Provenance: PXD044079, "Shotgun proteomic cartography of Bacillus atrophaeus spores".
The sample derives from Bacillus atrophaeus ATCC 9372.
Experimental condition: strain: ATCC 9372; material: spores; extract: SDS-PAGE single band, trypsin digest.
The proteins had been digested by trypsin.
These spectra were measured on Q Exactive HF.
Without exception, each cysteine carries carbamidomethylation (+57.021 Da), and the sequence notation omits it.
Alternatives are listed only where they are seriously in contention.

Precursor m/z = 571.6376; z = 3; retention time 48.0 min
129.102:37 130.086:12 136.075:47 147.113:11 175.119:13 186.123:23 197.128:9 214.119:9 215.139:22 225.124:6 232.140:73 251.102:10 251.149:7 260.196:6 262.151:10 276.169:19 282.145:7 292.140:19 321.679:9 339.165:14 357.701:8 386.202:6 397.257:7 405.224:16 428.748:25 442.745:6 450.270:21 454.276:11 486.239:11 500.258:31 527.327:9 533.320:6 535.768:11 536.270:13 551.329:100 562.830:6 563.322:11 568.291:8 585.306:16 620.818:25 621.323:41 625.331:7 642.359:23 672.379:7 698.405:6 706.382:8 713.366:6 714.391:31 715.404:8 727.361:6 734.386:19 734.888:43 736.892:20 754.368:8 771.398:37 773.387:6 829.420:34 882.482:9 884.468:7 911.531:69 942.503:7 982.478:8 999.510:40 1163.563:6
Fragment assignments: 147.113: y1 | 260.196: y2 | 397.257: y3 | 454.276: y4 | 551.329: y5 | 276.169: y5++ | 714.391: y6 | 357.701: y6++ | 829.420: y7 | 942.503: y8 | 536.270: y9++ | 527.327: b4 | 642.359: b5 | 321.679: b5++ | 771.398: b6 | 386.202: b6++ | 442.745: b7++ | 999.510: b8 | 500.258: b8++ | 727.361: b12++ | 129.102: y1-H2O | 130.086: y1-NH3 | 625.331: b5-NH3 | 754.368: b6-NH3 | 982.478: b8-NH3 | 251.149: int(HI) | 292.140: int(PGH) | 405.224: int(PGHI) | 136.075: imm. Y
Call: KRIEDELDYPGHIK (99%)
PTMs: none; Elemental formula: C76H121N21O24; Precursor mass error: +1.0 ppm; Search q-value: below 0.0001; Species: Bacillus atrophaeus; Observed mass: 1711.891 Da; Order taken from the database: K1-E4